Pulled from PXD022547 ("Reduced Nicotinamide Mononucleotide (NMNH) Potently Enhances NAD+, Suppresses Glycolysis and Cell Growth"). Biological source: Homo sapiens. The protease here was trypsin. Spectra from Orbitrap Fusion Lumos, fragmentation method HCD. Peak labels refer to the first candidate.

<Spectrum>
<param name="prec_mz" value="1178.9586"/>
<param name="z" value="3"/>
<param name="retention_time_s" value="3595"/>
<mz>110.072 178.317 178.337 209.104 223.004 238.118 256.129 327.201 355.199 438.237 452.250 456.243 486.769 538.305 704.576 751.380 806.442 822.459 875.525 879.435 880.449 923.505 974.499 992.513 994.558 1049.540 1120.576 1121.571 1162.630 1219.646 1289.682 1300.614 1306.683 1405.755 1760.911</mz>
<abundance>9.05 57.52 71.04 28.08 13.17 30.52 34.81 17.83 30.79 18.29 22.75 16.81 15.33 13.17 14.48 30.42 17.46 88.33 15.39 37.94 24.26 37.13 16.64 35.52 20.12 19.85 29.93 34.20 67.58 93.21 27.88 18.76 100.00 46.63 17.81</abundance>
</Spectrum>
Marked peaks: 822.459 is y7, 923.505 is y8 +T, 994.558 is y9 +A, 1162.630 is y11 +PA, 1405.755 is y14 +VSG, 209.104 is b2 +AH, 751.380 is b8, 879.435 is b9 +Q, 992.513 is b10 +L, 1049.540 is b11 +G, 1120.576 is b12 +A, 1219.646 is b13 +V, 1306.683 is b14 +S, 974.499 is b10-H2O, 238.118 is int(SPA-H2O), 256.129 is int(SPA), 355.199 is int(AVSP), 438.237 is int(PAATP), 110.072 is immonium H, 1121.571 is b12 isotope
Candidate sequences:
* AHSSPASLQLGAVSPGTLTPTGVVSGPAATPTAQHLR | 90%
Modified residues: none
Elemental formula: C153H252N46O50
Calculated monoisotopic mass: 3533.8590 Da
Precursor error: -1.4 ppm
Backbone bonds with an ion: 13 of 36
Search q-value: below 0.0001
From protein: Transcriptional coactivator YAP1 (YAP1, P46937)
Location: 125-161
Protein's organism: Homo sapiens
Neutral mass: 3533.854 Da
Residues whose order the peaks leave open: A1-H2, S3-L8, P15-V23, V24-G26, P27-A28, P31-R37